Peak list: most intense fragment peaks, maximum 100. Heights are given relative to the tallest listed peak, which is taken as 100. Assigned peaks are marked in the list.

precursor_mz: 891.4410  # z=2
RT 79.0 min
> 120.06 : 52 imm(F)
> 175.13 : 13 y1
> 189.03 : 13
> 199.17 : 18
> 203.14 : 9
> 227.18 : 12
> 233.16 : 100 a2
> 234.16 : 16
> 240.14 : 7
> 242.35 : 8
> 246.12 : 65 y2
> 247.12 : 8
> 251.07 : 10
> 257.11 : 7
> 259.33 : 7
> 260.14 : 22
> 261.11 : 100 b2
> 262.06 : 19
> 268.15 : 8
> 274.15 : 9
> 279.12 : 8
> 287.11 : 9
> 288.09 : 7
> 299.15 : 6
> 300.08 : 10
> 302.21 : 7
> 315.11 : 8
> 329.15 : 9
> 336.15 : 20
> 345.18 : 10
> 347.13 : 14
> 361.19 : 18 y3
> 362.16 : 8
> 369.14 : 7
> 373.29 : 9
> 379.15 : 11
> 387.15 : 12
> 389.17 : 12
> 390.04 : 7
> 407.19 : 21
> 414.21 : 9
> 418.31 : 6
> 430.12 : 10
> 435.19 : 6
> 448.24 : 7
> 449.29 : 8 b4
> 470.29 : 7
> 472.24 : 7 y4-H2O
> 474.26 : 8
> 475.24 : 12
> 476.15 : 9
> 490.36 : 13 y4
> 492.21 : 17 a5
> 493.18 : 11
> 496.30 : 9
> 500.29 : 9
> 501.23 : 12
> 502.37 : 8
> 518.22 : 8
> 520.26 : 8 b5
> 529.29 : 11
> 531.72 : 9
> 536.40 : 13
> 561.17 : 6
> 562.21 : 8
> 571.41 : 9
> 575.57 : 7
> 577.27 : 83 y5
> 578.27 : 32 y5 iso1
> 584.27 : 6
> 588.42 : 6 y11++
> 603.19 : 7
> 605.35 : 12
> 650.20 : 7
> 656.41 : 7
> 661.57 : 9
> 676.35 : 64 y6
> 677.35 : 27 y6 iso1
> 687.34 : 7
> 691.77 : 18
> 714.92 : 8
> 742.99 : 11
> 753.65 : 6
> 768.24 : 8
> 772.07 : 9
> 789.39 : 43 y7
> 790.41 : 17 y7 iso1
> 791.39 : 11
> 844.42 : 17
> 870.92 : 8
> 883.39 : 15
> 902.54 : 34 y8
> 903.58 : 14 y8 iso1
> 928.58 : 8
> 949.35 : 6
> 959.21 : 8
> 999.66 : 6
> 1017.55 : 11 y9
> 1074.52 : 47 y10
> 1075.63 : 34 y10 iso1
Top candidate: IFMGASTGDLLVSEDAR [confident, 99%]
Calculated monoisotopic mass: 1780.8665 Da
Share of listed intensity explained: 52%
Backbone bonds with an ion: 14 of 16

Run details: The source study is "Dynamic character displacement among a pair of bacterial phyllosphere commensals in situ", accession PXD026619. Organisms in this study: Rhizobium sp. Leaf68 and Sphingomonas sp. Leaf257. Digestion of the proteins employed trypsin. MS/MS on Orbitrap Fusion, fragmentation by HCD. The fragment scans are low resolution (about ±0.5 m/z).